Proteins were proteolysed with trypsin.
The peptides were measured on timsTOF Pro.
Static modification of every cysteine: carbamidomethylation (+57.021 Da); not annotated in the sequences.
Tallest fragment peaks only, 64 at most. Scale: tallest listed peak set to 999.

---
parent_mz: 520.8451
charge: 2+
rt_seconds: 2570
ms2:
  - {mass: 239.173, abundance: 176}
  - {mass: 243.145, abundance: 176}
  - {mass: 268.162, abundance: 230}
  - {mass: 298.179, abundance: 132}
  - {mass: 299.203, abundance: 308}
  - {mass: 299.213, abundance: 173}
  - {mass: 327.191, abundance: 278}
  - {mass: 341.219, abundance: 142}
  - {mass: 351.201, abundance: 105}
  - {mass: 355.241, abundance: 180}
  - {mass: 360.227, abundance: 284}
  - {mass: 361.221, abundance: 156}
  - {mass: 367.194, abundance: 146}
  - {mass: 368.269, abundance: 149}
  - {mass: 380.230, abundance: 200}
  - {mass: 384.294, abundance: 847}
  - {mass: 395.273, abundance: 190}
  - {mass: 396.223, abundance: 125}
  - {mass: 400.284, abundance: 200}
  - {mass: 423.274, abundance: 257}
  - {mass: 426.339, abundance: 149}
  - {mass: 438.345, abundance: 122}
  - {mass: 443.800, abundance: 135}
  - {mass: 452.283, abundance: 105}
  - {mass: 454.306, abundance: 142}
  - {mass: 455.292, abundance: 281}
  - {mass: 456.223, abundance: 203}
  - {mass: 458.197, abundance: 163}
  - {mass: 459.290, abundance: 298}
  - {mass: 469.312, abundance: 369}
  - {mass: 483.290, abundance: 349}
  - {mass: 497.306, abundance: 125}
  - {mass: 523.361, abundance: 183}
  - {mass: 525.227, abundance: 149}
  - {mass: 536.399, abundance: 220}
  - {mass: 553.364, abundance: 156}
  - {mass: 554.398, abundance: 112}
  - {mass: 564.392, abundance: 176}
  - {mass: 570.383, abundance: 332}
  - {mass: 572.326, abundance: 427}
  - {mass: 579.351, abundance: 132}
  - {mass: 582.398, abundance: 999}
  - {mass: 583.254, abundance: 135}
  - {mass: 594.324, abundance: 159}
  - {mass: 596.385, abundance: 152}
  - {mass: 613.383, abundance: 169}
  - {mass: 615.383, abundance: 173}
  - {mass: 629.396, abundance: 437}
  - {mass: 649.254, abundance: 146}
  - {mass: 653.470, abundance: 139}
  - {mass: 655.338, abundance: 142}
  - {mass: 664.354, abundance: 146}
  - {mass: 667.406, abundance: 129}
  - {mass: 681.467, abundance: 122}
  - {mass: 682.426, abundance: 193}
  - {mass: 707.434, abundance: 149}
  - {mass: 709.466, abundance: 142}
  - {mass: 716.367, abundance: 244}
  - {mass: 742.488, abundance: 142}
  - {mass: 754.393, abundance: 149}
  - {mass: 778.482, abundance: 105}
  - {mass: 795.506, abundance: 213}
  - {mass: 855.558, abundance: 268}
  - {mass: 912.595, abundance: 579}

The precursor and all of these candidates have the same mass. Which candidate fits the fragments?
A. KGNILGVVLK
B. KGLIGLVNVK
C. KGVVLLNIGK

Choice B (KGLIGLVNVK). How many b and y ions does each candidate match? 3 for A, 11 for B and 2 for C.

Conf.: 99%
Peak identities:
b6: 582.398
y9: 912.595
y6: 629.396
b5: 469.312
b3: 299.203
y4: 459.290
y3: 360.227
y8: 855.558
b8: 795.506
b4-NH3: 395.273
b6-H2O: 564.392
int(GLIG): 341.219
y7: 742.488
a7: 653.470
b7: 681.467
a6: 554.398
b5-NH3: 452.283
b8-NH3: 778.482